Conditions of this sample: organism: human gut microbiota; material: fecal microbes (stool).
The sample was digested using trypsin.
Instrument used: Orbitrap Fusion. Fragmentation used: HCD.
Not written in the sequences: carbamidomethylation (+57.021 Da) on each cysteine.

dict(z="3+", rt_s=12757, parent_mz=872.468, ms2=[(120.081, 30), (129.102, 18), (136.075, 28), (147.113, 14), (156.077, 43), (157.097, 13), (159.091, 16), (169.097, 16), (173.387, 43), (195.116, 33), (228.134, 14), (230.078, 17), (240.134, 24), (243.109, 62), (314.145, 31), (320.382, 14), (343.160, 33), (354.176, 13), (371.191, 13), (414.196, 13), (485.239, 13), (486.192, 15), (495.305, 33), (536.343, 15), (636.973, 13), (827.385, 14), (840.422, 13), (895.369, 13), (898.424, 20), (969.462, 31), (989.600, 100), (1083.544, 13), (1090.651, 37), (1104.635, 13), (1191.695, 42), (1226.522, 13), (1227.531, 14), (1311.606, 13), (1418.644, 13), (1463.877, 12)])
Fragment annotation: 147.113 = y(1) +K | 536.343 = y(4) +YLL | 989.600 = y(9) | 495.305 = y(9)(2+) | 1090.651 = y(10) +T | 1191.695 = y(11) +T | 243.109 = b(3) +GGQ | 314.145 = b(4) +A | 486.192 = b(6) +GD | 827.385 = b(9) +IEV | 898.424 = b(10) +A | 969.462 = b(11) +A | 1311.606 = b(14) +IND | 129.102 = y(1)-H2O | 169.097 = internal PA | 228.134 = internal IN | 230.078 = internal ND | 343.160 = internal IND | 371.191 = internal EVAA | 414.196 = internal AIND | 136.075 = Y immonium
Shortlist:
#1 GGQAGDIEVAAINDLTTPATLAYLLK (confidence 90%)
Mods: none | Chemical formula: C116H191N29O39 | Share of listed intensity explained: 61% | Order taken from the database: G1-Q3, G5-D6, I7-V9, I12-D14, P18-A22, Y23-L25